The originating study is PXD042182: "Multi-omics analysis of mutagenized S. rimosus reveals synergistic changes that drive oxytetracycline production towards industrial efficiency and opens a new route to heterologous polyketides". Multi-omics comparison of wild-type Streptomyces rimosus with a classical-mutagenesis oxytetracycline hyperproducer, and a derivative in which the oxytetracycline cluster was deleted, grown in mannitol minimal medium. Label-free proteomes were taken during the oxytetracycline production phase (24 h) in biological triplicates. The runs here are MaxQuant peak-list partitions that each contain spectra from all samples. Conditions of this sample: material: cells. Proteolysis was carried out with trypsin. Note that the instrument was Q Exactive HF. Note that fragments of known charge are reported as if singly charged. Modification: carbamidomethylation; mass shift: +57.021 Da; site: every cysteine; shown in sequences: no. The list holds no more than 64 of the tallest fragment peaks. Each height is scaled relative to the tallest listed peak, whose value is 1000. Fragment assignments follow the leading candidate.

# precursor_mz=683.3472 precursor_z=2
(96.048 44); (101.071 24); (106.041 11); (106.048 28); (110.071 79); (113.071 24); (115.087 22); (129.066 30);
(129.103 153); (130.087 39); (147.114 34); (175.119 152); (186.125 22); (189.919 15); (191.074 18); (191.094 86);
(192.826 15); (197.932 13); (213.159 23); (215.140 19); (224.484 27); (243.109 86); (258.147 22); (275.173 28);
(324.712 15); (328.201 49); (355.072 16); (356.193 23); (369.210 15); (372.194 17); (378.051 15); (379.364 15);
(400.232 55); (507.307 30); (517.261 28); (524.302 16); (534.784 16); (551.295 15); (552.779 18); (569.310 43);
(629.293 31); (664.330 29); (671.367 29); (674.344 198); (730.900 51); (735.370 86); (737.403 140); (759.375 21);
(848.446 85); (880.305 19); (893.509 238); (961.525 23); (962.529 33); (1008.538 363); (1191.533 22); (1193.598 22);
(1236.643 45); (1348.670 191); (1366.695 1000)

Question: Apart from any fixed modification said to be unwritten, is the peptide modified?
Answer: No reportable modification.

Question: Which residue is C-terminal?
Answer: Arginine, written R.

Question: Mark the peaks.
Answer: 110.071 (imm(H)); 175.119 (y1); 215.140 (a2); 369.210 (y7 2+); 517.261 (b9 2+); 552.779 (b10 2+); 629.293 (b5); 674.344 (parent-H2O 2+); 737.403 (y7); 893.509 (y8); 1008.538 (y9); 1236.643 (y11)

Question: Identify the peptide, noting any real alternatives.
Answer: ELDDRPVAHASR
Chance of being right: 99%
Also possible: none

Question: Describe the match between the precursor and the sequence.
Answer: With a calculated m/z of 683.3471, the error comes to +0.1 ppm.